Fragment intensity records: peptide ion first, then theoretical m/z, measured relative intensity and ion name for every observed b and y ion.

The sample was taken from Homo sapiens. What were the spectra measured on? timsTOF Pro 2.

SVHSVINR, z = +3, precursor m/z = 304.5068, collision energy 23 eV
289.162 100 = y(2), 725.405 91 = y(6), 411.199 75 = b(4), 588.346 60 = y(5), 510.267 56 = b(5)
402.246 42 = y(3), 363.206 23 = y(6)++

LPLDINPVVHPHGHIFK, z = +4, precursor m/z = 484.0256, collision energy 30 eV
835.457 100 = y(7), 369.706 52 = y(6)++, 634.357 47 = y(11)++, 486.762 46 = y(8)++, 738.405 45 = y(6)
585.830 43 = y(10)++, 861.976 41 = y(15)++, 439.255 40 = b(4), 536.296 40 = y(9)++, 747.920 35 = y(13)++
666.382 34 = b(6), 691.378 32 = y(12)++, 418.232 31 = y(7)++, 1267.706 30 = y(11), 324.228 29 = b(3)
1071.585 29 = y(9), 972.516 25 = y(8), 601.346 22 = y(5), 294.181 21 = y(2), 763.435 21 = b(7)
1170.653 20 = y(10), 544.324 19 = y(4), 407.265 18 = y(3), 552.339 17 = b(5), 598.345 15 = b(11)++
961.572 7 = b(9), 1526.823 3 = b(14)

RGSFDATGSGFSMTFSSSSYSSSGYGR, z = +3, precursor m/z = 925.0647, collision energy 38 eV
818.857 100 = b(16)++, 736.818 89 = y(14)++, 542.246 81 = b(11)++, 651.283 79 = b(13)++, 1161.484 78 = b(23)++
919.388 76 = y(17)++, 845.854 75 = y(16)++, 876.385 73 = y(8), 1030.936 68 = b(20)++, 232.140 65 = y(2)
1083.485 65 = b(11), 585.762 63 = b(12)++, 735.342 61 = b(7), 563.257 57 = b(5), 626.289 55 = y(6)
452.225 54 = y(4), 802.338 54 = y(15)++, 1271.527 53 = b(25)++, 713.321 49 = y(7), 1137.481 49 = y(11)
1050.449 48 = y(10), 1371.581 48 = y(13), 686.294 46 = y(13)++, 701.806 44 = b(14)++, 963.417 40 = y(9)
539.257 34 = y(5), 1301.558 33 = b(13), 879.396 32 = b(9), 1170.517 30 = b(12), 634.294 29 = b(6)
1402.606 18 = b(14), 936.417 14 = b(10), 1224.513 13 = y(12), 1636.706 6 = b(16)

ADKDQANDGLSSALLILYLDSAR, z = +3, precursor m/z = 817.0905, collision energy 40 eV
837.446 100 = y(7), 1273.566 78 = b(13), 558.252 77 = b(5), 693.828 67 = b(14)++, 561.299 66 = y(5)
806.912 64 = b(16)++, 458.194 64 = b(9)++, 1132.100 60 = y(21)++, 448.215 56 = y(4), 637.286 54 = b(13)++
1202.528 52 = b(12), 601.768 49 = b(12)++, 750.370 47 = b(15)++, 629.289 45 = b(6), 1063.615 43 = y(9)
1176.699 43 = y(10), 315.166 42 = b(3), 724.362 39 = y(6), 711.404 38 = y(13)++, 1334.768 38 = y(12)
333.188 38 = y(3), 915.380 34 = b(9), 950.531 32 = y(8), 1247.736 23 = y(11), 1028.464 14 = b(10)
1115.496 12 = b(11), 858.359 8 = b(8), 430.193 6 = b(4), 588.853 6 = y(10)++, 1068.053 6 = y(20)++

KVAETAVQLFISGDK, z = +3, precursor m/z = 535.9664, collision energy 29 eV
779.430 100 = y(7), 406.193 94 = y(4), 600.335 80 = b(6), 907.488 79 = y(8), 666.346 55 = y(6)
699.404 54 = b(7), 827.462 54 = b(8), 529.298 42 = b(5), 333.676 36 = y(6)++, 428.250 33 = b(4)
350.205 28 = b(7)++, 470.777 28 = b(9)++, 454.248 27 = y(8)++, 519.277 22 = y(5), 262.140 20 = y(2)
319.161 19 = y(3), 414.235 17 = b(8)++, 1006.557 16 = y(9), 1077.594 15 = y(10), 1178.642 14 = y(11)
299.208 14 = b(3), 390.219 13 = y(7)++, 940.546 13 = b(9), 1087.615 7 = b(10)

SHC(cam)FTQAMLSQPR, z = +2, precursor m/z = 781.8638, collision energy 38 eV
272.172 100 = y(2), 600.346 76 = y(5), 1163.497 59 = b(10), 802.424 56 = y(7), 731.387 55 = y(6)
400.230 54 = y(3), 832.341 54 = b(7), 1031.530 52 = y(9), 930.483 48 = y(8), 1338.629 46 = y(11)
1178.599 43 = y(10), 532.197 33 = b(4), 963.381 27 = b(8)

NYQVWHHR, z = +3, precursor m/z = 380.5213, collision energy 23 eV
225.122 100 = y(3)++, 406.172 83 = b(3), 635.316 71 = y(4), 318.162 70 = y(4)++, 513.257 69 = y(7)++
431.725 52 = y(6)++, 734.385 49 = y(5), 862.443 47 = y(6), 449.237 38 = y(3), 367.696 35 = y(5)++
312.178 34 = y(2)

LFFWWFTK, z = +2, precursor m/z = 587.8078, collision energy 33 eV
767.388 100 = y(5), 395.229 60 = y(3), 914.456 49 = y(6), 248.160 49 = y(2), 581.308 47 = y(4)
1061.524 35 = y(7), 261.160 34 = b(2), 408.228 23 = b(3), 594.307 15 = b(4)

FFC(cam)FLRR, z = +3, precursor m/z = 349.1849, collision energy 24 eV
449.739 100 = y(6)++, 376.205 81 = y(5)++, 331.220 33 = y(2), 591.373 29 = y(4), 751.403 26 = y(5)
602.243 4 = b(4)